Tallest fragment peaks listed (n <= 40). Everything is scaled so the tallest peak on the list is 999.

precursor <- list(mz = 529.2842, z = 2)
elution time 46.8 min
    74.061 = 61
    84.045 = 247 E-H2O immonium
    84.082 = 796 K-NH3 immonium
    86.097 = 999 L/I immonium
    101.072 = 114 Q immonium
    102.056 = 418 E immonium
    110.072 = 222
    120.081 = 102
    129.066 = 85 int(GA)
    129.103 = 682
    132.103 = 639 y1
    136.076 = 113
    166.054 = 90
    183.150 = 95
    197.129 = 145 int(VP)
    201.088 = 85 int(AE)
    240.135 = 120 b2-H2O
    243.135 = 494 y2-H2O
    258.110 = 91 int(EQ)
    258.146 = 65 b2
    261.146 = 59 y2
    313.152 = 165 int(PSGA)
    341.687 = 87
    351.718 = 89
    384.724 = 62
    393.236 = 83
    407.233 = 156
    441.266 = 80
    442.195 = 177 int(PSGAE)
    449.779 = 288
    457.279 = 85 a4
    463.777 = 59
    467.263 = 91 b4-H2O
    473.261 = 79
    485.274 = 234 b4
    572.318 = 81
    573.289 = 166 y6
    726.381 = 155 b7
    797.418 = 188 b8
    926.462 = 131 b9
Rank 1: KEQVPSGAEL (prob. 99%)
Modified residues: none
Precursor mass error: +8.2 ppm
Explained intensity: 70%
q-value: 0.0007
Observed mass: 1056.554 Da
Order not fixed by the main ion series: K1-E2, Q3-V4, P5-G7

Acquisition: Taxon: Homo sapiens. Experimental condition: strain: HAP1; material: cultured cells; extract: HLA class I immunopeptides (W6/32 immunoprecipitation). A protease was not used on the sample before the peptides were measured. Fragmentation was carried out by HCD, with Q Exactive HF as the instrument.